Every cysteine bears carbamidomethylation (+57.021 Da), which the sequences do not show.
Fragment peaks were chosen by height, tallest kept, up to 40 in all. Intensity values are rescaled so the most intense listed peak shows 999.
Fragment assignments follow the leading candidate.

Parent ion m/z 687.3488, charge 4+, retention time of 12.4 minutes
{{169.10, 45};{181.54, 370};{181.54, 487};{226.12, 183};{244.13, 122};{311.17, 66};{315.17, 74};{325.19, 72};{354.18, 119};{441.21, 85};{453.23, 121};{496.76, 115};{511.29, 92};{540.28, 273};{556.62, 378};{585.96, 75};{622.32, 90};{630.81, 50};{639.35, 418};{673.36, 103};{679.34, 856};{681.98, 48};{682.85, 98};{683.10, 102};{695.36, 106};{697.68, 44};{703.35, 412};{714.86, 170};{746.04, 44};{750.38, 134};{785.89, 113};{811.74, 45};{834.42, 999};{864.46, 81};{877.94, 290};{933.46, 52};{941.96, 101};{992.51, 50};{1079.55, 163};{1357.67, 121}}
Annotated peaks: 673.36 [y6], 630.81 [y12^2], 1357.67 [y13 +P], 679.34 [y13^2], 453.23 [y13^3], 714.86 [y14^2 +A], 750.38 [y15^2 +A], 785.89 [y16^2 +A], 834.42 [y17^2 +P], 556.62 [y17^3], 877.94 [y18^2 +S], 941.96 [y19^2 +Q], 703.35 [y21^3 +PQ], 746.04 [y22^3 +Q], 244.13 [b2 +DK], 315.17 [b3 +A], 511.29 [b5 +PV], 639.35 [b6 +Q], 864.46 [b8 +PQ], 992.51 [b9 +Q], 496.76 [b9^2], 1079.55 [b10 +S], 540.28 [b10^2], 695.36 [b14^2], 933.46 [y19-NH3^2], 226.12 [b2-H2O], 622.32 [b6-NH3], 311.17 [b6-H2O^2], 682.85 [parent-H2O^4], 683.10 [parent-NH3^4], 169.10 [internal AP], 325.19 [internal PVQ], 354.18 [internal QPQ], 441.21 [internal PQQS]
Best hit: DKAPVQPQQSPAAAPGGTDEKPSGKER
Confidence: 0.99
Modified residues: none
Elemental formula: C115H188N36O42
Error: -0.8 ppm
Matched intensity: 86%
Backbone bonds with an ion: 13 of 26
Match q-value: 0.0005
Protein's organism: Homo sapiens
Neutral mass: 2745.366 Da

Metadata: The analysed material came from Homo sapiens. Experimental condition: treatment: in situ SDA crosslinking with UV; fraction: SEC fraction 7. enzyme=trypsin. Acquired on Orbitrap Eclipse.